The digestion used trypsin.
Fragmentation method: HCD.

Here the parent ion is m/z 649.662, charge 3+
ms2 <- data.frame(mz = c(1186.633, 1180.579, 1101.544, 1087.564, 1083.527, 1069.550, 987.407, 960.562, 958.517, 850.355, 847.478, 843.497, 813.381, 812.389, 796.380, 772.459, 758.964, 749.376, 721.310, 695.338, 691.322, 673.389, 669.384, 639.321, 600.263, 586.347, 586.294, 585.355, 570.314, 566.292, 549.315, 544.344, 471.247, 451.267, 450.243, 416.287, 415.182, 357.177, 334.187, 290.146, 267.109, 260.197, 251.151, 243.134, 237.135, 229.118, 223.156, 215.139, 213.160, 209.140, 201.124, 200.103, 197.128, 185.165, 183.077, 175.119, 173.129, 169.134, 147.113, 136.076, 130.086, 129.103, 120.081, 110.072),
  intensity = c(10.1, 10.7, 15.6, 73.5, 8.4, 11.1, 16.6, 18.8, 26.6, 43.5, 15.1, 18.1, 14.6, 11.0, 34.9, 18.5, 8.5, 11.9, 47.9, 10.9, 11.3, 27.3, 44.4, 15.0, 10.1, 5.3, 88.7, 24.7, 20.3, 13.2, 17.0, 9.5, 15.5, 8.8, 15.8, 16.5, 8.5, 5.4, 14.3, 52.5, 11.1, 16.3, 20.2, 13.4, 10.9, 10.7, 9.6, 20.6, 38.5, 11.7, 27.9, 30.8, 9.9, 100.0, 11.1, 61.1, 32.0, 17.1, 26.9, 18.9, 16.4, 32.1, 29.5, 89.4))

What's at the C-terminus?
The residue is arginine (R).

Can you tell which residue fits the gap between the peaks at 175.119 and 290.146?
For a gap of 115.027, the match is aspartate (D), with residue mass 115.027.

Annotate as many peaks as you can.
110.07 is H immonium | 175.12 is y1 | 290.15 is y2 | 721.31 is y7 | 850.36 is y8 | 200.10 is b2 | 960.56 is b9 | 549.32 is b5 | 987.41 is y9 | 450.24 is b4 | 847.48 is b8 | 749.38 is y14++ | 691.32 is y13-NH3++ | 183.08 is b2-NH3

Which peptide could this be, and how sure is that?
AQLHVQGLLHEAGSTDDR [high]